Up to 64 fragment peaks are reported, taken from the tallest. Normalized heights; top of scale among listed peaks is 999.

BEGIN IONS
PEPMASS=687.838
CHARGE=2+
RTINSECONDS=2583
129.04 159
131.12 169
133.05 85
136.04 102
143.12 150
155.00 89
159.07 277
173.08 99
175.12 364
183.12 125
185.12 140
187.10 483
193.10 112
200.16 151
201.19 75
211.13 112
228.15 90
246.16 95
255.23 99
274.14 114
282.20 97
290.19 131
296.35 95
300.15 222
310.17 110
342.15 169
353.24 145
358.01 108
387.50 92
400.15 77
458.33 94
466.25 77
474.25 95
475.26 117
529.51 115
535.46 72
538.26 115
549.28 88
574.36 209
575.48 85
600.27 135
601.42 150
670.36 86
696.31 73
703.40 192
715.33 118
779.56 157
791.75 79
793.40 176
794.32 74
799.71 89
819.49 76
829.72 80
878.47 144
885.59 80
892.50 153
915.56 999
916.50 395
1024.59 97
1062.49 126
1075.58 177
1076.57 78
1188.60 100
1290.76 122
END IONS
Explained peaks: 175.12 y(1) +R, 574.36 y(5), 703.40 y(6) +E, 915.56 y(8) +PD, 458.33 y(8)++, 1075.58 y(9) +C(+57.02), 538.26 y(9)++, 1188.60 y(10) +L, 187.10 b(2) +SV, 300.15 b(3) +L, 282.20 b(3)-H2O, 159.07 a(2), 575.48 y(5) isotope, 916.50 y(8) isotope, 1076.57 y(9) isotope
Candidates:
1) SVLC(+57.02)PDEASLQR, 99%
Elemental formula: C56H95N17O21S
Calculated monoisotopic mass: 1373.6609 Da
Matched intensity: 42%
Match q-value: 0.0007
Protein match: Pyruvate dehydrogenase [ubiquinone] (poxB, A0QZB5)
Protein positions: 180-191
Protein's organism: Mycolicibacterium smegmatis
Neutral mass: 1373.661 Da

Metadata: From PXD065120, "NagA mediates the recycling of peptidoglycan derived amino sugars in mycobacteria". The sample was obtained from Mycolicibacterium smegmatis. Experimental condition: material: whole cells; medium: Middlebrook 7H9; time: mid-exponential phase (OD600 0.8); genotype: wild type. Proteins were cut into peptides with trypsin. Instrument for these spectra: Orbitrap Fusion. Expect fragment mass errors of up to 0.5 m/z.